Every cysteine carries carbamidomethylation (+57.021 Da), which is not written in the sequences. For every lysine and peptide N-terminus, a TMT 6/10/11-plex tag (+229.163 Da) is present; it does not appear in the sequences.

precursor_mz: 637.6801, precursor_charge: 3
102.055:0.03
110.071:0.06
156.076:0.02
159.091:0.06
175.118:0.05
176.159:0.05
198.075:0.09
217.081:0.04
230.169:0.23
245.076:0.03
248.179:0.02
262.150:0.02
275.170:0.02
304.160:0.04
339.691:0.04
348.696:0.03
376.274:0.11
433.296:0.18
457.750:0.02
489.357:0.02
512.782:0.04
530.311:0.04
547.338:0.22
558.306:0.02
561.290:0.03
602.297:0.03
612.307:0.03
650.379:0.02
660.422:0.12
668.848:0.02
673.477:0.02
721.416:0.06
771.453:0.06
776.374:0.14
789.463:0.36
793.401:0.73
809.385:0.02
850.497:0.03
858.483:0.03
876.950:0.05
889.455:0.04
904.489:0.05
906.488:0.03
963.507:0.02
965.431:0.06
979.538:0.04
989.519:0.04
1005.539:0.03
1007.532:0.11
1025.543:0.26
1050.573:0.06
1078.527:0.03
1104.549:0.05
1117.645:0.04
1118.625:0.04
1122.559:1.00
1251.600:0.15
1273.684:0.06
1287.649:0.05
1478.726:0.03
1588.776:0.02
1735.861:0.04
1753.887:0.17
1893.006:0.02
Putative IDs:
1. YREDITN[+0.9840]ELNGK (prob. 99%)
PTMs: deamidation on N7 | Chemical formula: C77[13C]8H137N19[15N]2O28 | Bonds covered: 10 of 11 | Protein: 14-3-3 domain-containing protein (NEMVEDRAFT_v1g165473, A7S252) | Residues: 88-99 | Organism: Nematostella vectensis
Peak labels: 1122.56 = b7, 793.40 = b4, 789.46 = y5, 230.17 = whole tag, 547.34 = y3, 433.30 = y2, 1251.60 = b8, 776.37 = b4-NH3, 660.42 = y4, 376.27 = y1, 1007.53 = b6, 771.45 = y5-H2O, 1104.55 = b7-H2O, 904.49 = y6, 989.52 = b6-H2O, 979.54 = a6, 1118.63 = y8, 217.08 = int. TN[+0.9840], 889.46 = b5-NH3, 530.31 = y3-NH3, 339.69 = b3++, 906.49 = b5, 245.08 = int. ED, 1005.54 = y7, 102.06 = immonium E, 1478.73 = b10, 650.38 = a3, 275.17 = b2++

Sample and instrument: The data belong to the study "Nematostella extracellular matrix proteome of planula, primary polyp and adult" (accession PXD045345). The analysed material came from Nematostella vectensis. The sample: material: decellularized mesoglea (extracellular matrix). enzyme=trypsin. Measurements were performed with Q Exactive as the instrument.